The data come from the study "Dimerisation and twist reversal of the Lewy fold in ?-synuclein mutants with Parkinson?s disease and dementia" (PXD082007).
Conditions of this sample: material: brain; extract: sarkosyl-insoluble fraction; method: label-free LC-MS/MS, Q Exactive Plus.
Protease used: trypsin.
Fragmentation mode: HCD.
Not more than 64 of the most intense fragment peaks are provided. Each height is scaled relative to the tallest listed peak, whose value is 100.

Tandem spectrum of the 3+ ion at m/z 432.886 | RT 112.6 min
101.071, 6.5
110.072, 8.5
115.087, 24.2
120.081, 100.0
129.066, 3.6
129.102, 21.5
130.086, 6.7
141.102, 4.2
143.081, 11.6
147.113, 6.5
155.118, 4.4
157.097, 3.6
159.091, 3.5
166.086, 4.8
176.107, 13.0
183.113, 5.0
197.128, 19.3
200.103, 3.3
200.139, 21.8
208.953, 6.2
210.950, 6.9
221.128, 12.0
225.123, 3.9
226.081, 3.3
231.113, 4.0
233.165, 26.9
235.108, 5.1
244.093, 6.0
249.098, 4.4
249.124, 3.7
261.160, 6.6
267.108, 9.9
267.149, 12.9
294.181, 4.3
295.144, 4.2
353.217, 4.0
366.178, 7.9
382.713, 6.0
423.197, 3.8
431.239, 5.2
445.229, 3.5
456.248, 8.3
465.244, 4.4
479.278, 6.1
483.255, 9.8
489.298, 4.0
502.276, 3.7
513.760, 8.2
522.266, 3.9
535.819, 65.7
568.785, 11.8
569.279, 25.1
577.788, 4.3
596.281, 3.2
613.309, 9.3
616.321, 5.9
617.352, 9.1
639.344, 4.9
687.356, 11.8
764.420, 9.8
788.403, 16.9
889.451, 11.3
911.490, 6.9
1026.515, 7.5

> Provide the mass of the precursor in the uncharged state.
1295.636 Da, obtained as 3 × (m/z − 1.00728).

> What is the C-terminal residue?
Lysine (K)

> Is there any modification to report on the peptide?
No modifications to list.

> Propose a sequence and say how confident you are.
AAQDFFQRWK, probability 0.99

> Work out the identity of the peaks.
147.113 -> y1+; 489.298 -> y3+; 617.352 -> y4+; 764.420 -> y5+; 382.713 -> y5++; 911.490 -> y6+; 456.248 -> y6++; 1026.515 -> y7+; 513.760 -> y7++; 577.788 -> y8++; 613.309 -> y9++; 143.081 -> b2+; 129.102 -> y1-H2O+; 130.086 -> y1-NH3+; 568.785 -> y8-H2O++; 569.279 -> y8-NH3++; 115.087 -> a2+; 101.071 -> Imm-Q; 120.081 -> Imm-F; 159.091 -> Imm-W

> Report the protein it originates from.
AP-2 complex subunit alpha-1 (AP2A1, O95782), residues 871 to 880.

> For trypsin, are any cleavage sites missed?
1; cleavage was missed after R8.

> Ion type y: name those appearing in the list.
y1, y3, y4, y5, y6, y7, y8 and y9.